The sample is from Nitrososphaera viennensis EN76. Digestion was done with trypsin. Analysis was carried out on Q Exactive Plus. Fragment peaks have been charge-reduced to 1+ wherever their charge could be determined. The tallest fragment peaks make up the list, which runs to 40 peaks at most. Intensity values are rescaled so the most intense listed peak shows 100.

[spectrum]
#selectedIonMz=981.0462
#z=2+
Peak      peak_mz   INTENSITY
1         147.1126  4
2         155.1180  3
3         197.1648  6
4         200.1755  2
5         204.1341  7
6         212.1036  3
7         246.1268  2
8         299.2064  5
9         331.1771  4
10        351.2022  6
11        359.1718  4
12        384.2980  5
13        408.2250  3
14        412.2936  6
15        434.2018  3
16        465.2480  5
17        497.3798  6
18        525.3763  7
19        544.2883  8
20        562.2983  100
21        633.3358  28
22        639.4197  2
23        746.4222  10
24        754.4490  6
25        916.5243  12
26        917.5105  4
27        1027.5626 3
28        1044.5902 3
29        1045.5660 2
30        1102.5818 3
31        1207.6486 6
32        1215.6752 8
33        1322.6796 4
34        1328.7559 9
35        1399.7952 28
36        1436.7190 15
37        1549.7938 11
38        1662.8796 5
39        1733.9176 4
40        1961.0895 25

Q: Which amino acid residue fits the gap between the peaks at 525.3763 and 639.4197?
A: The distance between the peaks is 114.0434, which fits the residue mass of asparagine (N), 114.0429.

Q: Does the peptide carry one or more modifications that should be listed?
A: No reportable modification.

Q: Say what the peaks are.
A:
* 147.1126 = y1
* 200.1755 = a2
* 204.1341 = y2
* 212.1036 = internal-PGG
* 299.2064 = b3
* 351.2022 = y3
* 359.1718 = internal-PGGF
* 384.2980 = a4
* 408.2250 = y4
* 412.2936 = b4
* 465.2480 = y5
* 497.3798 = a5
* 525.3763 = b5
* 562.2983 = y6
* 633.3358 = y7
* 639.4197 = b6
* 746.4222 = y8
* 754.4490 = b7
* 916.5243 = y10
* 917.5105 = b8
* 1027.5626 = b9-H2O
* 1044.5902 = y11
* 1045.5660 = b9
* 1102.5818 = b10
* 1207.6486 = y12
* 1215.6752 = b11
* 1322.6796 = y13
* 1328.7559 = b12
* 1399.7952 = b13
* 1436.7190 = y14
* 1549.7938 = y15
* 1662.8796 = y16
* 1733.9176 = y17
* 1961.0895 = prec

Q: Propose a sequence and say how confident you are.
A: KVALLNDYQGILAPGGFGK
Confidence in the match: 0.99

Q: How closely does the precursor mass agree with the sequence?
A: The error is -0.2 ppm relative to the theoretical m/z of 981.0464.

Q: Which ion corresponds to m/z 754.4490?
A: The peak at m/z 754.4490 is the ion b7, which here means the first 7 residues (KVALLND), charge 1+.